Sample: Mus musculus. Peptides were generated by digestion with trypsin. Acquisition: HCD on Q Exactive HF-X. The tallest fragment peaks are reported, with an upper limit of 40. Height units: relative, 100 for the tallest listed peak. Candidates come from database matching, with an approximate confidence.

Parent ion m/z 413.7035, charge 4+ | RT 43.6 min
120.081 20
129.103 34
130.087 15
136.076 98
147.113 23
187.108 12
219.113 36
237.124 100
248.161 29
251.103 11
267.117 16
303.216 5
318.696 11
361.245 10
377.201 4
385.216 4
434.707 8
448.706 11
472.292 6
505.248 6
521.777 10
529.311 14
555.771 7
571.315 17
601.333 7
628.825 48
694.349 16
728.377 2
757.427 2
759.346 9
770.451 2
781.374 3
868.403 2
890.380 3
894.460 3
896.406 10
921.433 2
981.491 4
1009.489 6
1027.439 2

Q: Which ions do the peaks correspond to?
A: 129.10 = y1-H2O | 130.09 = y1-NH3 | 136.08 = imm. Y | 147.11 = y1 | 237.12 = a2 | 248.16 = y2 | 361.25 = y3 | 521.78 = y8(2+) | 571.32 = y9(2+) | 628.83 = y10(2+) | 694.35 = y11(2+)

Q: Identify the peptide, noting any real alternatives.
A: TYMDVMREQHLTK
How sure: 0.99

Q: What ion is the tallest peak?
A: m/z 237.124 = a2; the first 2 residues (TY), charge 1+, minus CO.